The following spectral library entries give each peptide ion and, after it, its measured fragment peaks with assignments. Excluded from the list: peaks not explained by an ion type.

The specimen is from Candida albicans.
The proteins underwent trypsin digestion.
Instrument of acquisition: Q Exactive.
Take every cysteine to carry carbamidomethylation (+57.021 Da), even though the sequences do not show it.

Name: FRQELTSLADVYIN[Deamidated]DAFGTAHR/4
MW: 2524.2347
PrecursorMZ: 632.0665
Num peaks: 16
175.120 19 y1
286.142 11 int ADV
541.282 36 y5
674.366 18 b5
741.389 60 y7-H2O
759.385 24 y7
760.399 22 b13-NH3++
775.410 14 b6
844.433 36 b7-H2O
862.439 26 b7
874.420 16 y8
975.526 8 b8
989.441 100 y9
1102.539 44 y10
1161.604 32 b10
1265.591 10 y11
Estimated confidence: 0.99

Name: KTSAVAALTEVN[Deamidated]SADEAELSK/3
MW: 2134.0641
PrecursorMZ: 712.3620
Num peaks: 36
173.093 4 int EA-CO
197.129 10 int LT-H2O
201.087 14 int EA
201.124 3 int LS
215.139 23 int LT
225.124 4 int EL-H2O
231.099 8 int TE
234.145 6 y2
243.134 16 int EL
296.162 8 int AEL-H2O
314.172 6 int AEL
316.116 4 int ADE
330.130 4 int EAE
347.231 7 y3
422.256 3 b9++
445.157 4 int DEAE
476.279 4 y4
487.290 8 b5
547.313 6 y5
558.326 13 b6
629.362 25 b7
676.352 9 y6
742.443 20 b8
791.381 17 y7
825.480 40 b9-H2O
843.505 8 b9
862.416 17 y8
949.451 16 y9
954.525 21 b10-H2O
972.535 40 b10
1046.465 7 y10-H2O
1064.472 100 y10
1145.532 4 y11-H2O
1146.507 4 y11-NH3
1163.541 26 y11
1292.590 4 y12
Estimated confidence: 0.99